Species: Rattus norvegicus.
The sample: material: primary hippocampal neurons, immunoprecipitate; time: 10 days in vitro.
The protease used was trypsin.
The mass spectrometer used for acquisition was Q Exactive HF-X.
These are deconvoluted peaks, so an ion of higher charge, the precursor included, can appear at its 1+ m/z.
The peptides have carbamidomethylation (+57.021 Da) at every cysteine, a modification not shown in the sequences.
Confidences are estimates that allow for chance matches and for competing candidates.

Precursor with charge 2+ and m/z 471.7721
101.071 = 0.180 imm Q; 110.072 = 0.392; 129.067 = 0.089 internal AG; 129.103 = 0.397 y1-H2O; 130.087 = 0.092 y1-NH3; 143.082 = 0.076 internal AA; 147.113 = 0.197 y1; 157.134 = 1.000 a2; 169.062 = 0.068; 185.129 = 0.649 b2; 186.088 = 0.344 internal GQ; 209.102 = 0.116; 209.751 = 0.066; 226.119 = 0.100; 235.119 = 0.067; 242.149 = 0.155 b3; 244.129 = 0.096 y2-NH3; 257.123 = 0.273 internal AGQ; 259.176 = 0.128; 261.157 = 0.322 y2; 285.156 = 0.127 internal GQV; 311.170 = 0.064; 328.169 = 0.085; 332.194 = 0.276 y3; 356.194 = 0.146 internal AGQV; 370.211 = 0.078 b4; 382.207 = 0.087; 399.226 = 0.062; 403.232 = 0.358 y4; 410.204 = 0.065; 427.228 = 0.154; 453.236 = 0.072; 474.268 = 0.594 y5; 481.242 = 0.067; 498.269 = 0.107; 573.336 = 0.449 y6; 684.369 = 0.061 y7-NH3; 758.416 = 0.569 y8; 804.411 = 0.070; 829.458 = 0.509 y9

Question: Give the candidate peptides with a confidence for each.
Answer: IAGQVAAANK (confidence 99%)

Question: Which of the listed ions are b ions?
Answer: b2, b3 and b4.

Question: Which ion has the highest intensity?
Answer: Ion a2 is the peak at m/z 157.134: the first 2 residues (IA), charge 1+, minus CO.